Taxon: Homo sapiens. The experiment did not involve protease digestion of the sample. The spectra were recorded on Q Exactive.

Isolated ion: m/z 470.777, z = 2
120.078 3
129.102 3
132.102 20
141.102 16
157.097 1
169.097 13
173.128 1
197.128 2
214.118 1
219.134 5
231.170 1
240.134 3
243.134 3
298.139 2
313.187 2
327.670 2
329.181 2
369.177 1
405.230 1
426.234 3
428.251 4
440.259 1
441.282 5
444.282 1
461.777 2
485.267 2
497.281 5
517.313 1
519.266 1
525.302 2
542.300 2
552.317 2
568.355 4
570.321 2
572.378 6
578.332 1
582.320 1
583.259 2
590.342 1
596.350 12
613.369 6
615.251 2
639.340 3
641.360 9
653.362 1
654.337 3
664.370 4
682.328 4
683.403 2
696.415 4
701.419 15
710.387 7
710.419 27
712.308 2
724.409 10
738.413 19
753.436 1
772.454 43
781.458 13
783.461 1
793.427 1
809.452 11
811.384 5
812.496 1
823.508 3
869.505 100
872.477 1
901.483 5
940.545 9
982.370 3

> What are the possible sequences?
APAEKVGGVL
Confidence: high

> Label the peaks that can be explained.
ion	m/z
y1	132.102
y2	231.170
y5	444.282
y6	572.378
y7	701.419
y8	772.454
y9	869.505
b2	169.097
b3	240.134
b4	369.177
b7	653.362
b8	710.387
b9	809.452
b9^2+	405.230
y7-18	683.403
b6-18	578.332
a2	141.102
a9	781.458
parent-18^2+	461.777
parent	940.545
VG-28 internal	129.102
VG internal	157.097
VGG internal	214.118
PAE internal	298.139
VGGV internal	313.187
AEK internal	329.181
PAEK internal	426.234
AEKV internal	428.251
PAEKV internal	525.302

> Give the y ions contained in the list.
y1, y2, y5, y6, y7, y8 and y9.

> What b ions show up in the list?
b2, b3, b4, b7, b8 and b9.